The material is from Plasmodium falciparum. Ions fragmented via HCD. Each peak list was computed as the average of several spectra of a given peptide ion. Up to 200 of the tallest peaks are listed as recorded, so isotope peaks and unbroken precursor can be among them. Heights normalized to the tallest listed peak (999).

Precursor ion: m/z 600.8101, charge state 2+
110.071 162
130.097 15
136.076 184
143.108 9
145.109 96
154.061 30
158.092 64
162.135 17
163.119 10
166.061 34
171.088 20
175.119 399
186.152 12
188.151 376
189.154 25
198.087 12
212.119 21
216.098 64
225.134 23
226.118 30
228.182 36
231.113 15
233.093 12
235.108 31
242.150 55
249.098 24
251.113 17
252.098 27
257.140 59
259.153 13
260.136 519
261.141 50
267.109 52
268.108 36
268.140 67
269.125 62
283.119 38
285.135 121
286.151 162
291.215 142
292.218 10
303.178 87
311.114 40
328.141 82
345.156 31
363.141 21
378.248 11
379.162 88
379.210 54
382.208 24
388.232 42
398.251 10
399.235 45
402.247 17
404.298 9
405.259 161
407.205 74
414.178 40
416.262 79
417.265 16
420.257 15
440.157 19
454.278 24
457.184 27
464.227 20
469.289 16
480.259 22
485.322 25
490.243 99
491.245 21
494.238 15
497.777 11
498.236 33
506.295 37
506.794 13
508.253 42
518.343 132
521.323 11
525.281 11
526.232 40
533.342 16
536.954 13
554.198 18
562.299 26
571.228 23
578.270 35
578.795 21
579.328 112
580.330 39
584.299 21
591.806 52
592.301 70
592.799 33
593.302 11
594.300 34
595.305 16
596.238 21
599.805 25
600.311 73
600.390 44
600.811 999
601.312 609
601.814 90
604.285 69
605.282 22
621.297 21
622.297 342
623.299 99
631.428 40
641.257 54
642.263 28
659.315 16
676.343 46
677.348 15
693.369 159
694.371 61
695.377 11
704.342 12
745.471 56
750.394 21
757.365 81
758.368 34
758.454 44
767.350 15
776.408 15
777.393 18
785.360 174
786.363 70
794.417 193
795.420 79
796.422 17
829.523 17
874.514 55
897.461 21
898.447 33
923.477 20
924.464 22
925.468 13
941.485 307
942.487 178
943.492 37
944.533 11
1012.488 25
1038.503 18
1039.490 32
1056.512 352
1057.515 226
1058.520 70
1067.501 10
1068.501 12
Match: [iTRAQ4plex]-DFTNYIQR (prob. 99%)
Modifications: an iTRAQ 4-plex tag on the N-terminus
Elemental formula: C51[13C]3H81N14[15N]O16
Monoisotopic mass: 1199.6057 Da
Stretches of unproven order: none
Peak annotations:
immonium Y: 136.08
intact tag: 145.11
y1-NH3: 158.09
y1: 175.12
internal TN-H2O: 198.09
internal TN: 216.10
internal IQ: 242.15
b1: 260.14
b1 iso1: 261.14
y2-NH3: 286.15
y2: 303.18
internal TNY: 379.16
a2: 379.21
y3-H2O: 398.25
y3-NH3: 399.24
b2: 407.21
y3: 416.26
y3 iso1: 417.27
a3: 480.26
b3-H2O: 490.24
b3-H2O iso1: 491.25
b3: 508.25
internal FTNY: 526.23
y4-NH3: 562.30
y4: 579.33
y4 iso1: 580.33
p-H2O++: 591.81
p-NH3++: 592.30
p-NH3++ iso1: 592.80
p-NH3++ iso2: 593.30
a4: 594.30
a4 iso1: 595.31
p++: 600.81
p++ iso1: 601.31
p++ iso2: 601.81
b4-H2O: 604.29
b4-H2O iso1: 605.28
b4: 622.30
b4 iso1: 623.30
y5-NH3: 676.34
y5-NH3 iso1: 677.35
y5: 693.37
y5 iso1: 694.37
y5 iso2: 695.38
a5: 757.37
a5 iso1: 758.37
b5-H2O: 767.35
y6-H2O: 776.41
y6-NH3: 777.39
b5: 785.36
b5 iso1: 786.36
y6: 794.42
y6 iso1: 795.42
y6 iso2: 796.42
b6: 898.45
y7-H2O: 923.48
y7-NH3: 924.46
y7-NH3 iso1: 925.47
y7: 941.49
y7 iso1: 942.49
y7 iso2: 943.49